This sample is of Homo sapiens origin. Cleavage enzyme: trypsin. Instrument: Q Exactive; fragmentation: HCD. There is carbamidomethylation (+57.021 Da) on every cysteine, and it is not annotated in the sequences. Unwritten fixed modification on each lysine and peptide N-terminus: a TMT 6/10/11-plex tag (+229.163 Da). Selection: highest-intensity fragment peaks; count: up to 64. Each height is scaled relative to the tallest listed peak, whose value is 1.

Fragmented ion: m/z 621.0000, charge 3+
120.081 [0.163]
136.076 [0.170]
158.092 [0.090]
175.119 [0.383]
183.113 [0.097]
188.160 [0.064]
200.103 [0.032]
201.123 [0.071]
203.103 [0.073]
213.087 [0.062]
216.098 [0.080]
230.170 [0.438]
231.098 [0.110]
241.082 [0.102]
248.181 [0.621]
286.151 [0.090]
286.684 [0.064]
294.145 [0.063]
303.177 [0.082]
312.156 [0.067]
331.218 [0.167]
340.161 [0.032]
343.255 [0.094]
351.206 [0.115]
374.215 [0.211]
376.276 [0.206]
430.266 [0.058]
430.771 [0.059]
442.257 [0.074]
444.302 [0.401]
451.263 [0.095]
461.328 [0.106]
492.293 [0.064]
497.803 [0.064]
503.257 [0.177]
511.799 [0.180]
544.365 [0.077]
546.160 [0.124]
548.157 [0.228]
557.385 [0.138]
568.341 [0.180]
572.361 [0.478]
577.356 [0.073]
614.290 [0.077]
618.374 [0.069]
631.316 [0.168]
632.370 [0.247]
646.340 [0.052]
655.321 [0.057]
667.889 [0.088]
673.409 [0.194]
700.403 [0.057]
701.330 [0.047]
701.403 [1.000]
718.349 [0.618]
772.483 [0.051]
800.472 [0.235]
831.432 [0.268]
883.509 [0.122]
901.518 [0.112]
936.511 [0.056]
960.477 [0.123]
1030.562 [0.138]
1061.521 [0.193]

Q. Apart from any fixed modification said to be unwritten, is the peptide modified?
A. Yes, specifically deamidation on Q7.

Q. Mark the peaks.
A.
175.119,y1+ +R
303.177,y2+ +Q
374.215,y3+ +A
503.257,y4+ +E
631.316,y5+ +Q
718.349,y6+ +S
831.432,y7+ +L
960.477,y8+ +Q(deam)
1061.521,y9+ +T
331.218,b1+ +T
444.302,b2+ +L
572.361,b3+ +Q
701.403,b4+ +E
800.472,b5+ +V
901.518,b6+ +T
1030.562,b7+ +Q(deam)
158.092,y1-NH3+
286.151,y2-NH3+
614.290,y5-NH3+
883.509,b6-H2O+
544.365,a3+
673.409,a4+
183.113,VT-H2O internal
200.103,AQ internal
201.123,VT internal
203.103,TQ(deam)-CO internal
213.087,TQ(deam)-H2O internal
216.098,SQ internal
231.098,TQ(deam) internal
230.170,tag ion

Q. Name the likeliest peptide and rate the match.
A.
1) TLQEVTQ(deam)LSQEAQR (confident, 99%)

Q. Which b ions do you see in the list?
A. b1, b2, b3, b4, b5, b6 and b7.

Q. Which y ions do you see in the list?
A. y1, y2, y3, y4, y5, y6, y7, y8 and y9.

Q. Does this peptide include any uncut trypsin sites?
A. No missed sites.